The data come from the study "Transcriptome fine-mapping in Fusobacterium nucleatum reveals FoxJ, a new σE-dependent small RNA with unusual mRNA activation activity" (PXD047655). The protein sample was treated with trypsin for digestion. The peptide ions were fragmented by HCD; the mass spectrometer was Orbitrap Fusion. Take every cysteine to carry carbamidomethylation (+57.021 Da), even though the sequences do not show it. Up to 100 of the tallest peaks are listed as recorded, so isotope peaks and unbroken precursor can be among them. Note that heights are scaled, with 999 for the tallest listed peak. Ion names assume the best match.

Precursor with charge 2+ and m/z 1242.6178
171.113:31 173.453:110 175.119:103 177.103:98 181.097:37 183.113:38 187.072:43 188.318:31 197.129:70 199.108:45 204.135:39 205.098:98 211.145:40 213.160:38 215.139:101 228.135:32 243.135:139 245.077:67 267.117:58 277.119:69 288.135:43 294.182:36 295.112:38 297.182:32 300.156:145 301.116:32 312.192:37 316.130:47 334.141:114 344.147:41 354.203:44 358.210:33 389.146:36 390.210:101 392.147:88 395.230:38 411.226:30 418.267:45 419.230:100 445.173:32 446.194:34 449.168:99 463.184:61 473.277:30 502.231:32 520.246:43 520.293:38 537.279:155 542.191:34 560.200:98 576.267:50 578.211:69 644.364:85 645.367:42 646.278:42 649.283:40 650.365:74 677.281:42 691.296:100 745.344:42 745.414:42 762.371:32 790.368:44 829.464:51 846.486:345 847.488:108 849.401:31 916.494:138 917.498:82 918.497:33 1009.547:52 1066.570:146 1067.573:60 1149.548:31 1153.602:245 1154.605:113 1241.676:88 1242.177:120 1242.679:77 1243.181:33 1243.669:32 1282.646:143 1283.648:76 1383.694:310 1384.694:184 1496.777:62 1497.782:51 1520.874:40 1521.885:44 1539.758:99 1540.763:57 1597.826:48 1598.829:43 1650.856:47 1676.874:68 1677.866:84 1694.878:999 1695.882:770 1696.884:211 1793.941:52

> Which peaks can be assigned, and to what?
y1 +R = 175.119, y4 +GSA = 390.210, y5 +F = 537.279, y6 +I = 650.365, y8 +PV = 846.486, y9 +Y = 1009.547, y10 +G = 1066.570, y11 +S = 1153.602, y12 +E = 1282.646, y13 +T = 1383.694, y14 +L = 1496.777, y15 +T = 1597.826, y16 +P = 1694.878, y17 +V = 1793.941, b2 +LE = 243.135, b3 +G = 300.156, b5 +FE = 576.267, b6 +D = 691.296, b7 +V = 790.368, y8-NH3 = 829.464, y16-H2O = 1676.874, y16-NH3 = 1677.866, a2 = 215.139, a7 = 762.371, int. PT-CO = 171.113, int. GF-CO = 177.103, int. PT-H2O = 181.097, int. EG = 187.072, int. VP = 197.129, int. PT = 199.108, int. GF = 205.098, int. VI = 213.160, int. ED = 245.077, int. FE = 277.119, int. PTL-H2O = 294.182, int. PTL = 312.192, int. EGF-H2O = 316.130, int. EGF = 334.141, int. EDV = 344.147, int. FED = 392.147, int. GFED = 449.168, int. EGFE = 463.184, int. YPVI = 473.277, y8 iso1 = 847.488, y10 iso1 = 1067.573, y11 iso1 = 1154.605, y12 iso1 = 1283.648, y13 iso1 = 1384.694, y14 iso1 = 1497.782, y15 iso1 = 1598.829, y16 iso1 = 1695.882, y16 iso2 = 1696.884

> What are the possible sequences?
LEGFEDVPTLTESGYPVIFGSAR
Probability correct: 99%
Not ruled out: none in contention

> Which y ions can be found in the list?
y1, y4, y5, y6, y8, y9, y10, y11, y12, y13, y14, y15, y16 and y17.

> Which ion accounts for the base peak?
Identity of m/z 1694.878: y16 - the last 16 residues (PTLTESGYPVIFGSAR), charge 1+.

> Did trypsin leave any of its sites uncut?
It has none.

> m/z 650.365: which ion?
The peak at m/z 650.365 is assigned to y6, which represents the last 6 residues (IFGSAR), charge 1+.